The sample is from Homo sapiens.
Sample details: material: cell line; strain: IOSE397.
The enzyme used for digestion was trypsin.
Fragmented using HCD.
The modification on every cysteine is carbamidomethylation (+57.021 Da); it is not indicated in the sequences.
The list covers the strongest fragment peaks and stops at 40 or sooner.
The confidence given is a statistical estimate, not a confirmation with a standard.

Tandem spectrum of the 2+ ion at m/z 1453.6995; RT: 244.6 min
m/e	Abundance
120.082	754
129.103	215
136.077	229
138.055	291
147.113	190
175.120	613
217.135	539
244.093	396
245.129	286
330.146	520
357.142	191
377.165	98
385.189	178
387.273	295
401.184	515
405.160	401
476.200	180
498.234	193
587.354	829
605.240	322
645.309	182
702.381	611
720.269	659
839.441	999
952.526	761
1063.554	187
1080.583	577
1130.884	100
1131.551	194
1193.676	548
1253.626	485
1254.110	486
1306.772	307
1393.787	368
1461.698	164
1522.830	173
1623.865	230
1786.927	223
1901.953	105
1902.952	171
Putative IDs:
#1 (pyro)-QAFAPFCAEDYTESLLQLHDAEIVR: 0.99
Modified residues: cyclisation to pyroglutamate on the N-terminus; Chemical formula: C130H192N32O42S; Intensity explained: 79%; From protein: Protein regulator of cytokinesis 1 (PRC1, O43663); Taxon: Homo sapiens; Measured neutral mass: 2905.384 Da
Interpreted peaks: 175.120 y1 +R, 387.273 y3 +IV, 587.354 y5 +AE, 702.381 y6 +D, 839.441 y7 +H, 952.526 y8 +L, 1080.583 y9 +Q, 1193.676 y10 +L, 1393.787 y12 +SL, 1522.830 y13 +E, 1623.865 y14 +T, 1786.927 y15 +Y, 1901.953 y16 +D, 1131.551 y19²⁺ +CAE, 330.146 b3 +(pyro)-QAF, 401.184 b4 +A, 498.234 b5 +P, 645.309 b6 +F, 1063.554 y9-NH3, 217.135 int PF-CO, 245.129 int PF, 405.160 int PFC, 476.200 int APFC, 605.240 int PFCAE, 720.269 int PFCAED, 120.082 immonium F, 136.077 immonium Y, 1902.952 y16 M+1